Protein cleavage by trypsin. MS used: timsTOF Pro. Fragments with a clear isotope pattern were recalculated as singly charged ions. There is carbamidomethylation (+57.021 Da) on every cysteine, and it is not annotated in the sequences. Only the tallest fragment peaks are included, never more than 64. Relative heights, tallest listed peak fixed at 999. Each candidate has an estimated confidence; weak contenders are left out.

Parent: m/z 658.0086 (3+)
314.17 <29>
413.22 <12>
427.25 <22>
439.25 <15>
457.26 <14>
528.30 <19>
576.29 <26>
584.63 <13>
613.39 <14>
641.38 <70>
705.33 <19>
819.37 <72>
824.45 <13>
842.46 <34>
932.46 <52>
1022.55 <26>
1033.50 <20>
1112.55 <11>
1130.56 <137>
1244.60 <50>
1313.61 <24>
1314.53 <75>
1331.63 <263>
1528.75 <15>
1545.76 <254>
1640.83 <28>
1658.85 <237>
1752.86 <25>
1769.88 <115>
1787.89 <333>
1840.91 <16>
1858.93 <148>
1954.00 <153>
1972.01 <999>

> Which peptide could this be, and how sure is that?
LAELK[+86.0368]SNPTLNEYHTR (strong, 90%)

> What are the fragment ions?
1972.01 is prec; 1787.89 is y14; 1331.63 is y11; 1545.76 is y12; 1658.85 is y13; 1858.93 is y15; 1130.56 is y9; 1769.88 is y14-18; 819.37 is y6; 641.38 is b5; 932.46 is y7; 1244.60 is y10; 842.46 is b7; 314.17 is b3; 1640.83 is y13-18; 1022.55 is b9-18; 576.29 is y4; 1313.61 is y11-18; 427.25 is b4; 1033.50 is y8; 528.30 is internal AELK[+86.0368]; 705.33 is y5; 1840.91 is y15-18; 439.25 is internal ELK[+86.0368]-18; 613.39 is a5; 457.26 is internal ELK[+86.0368]; 824.45 is b7-18; 413.22 is y3; 1112.55 is y9-18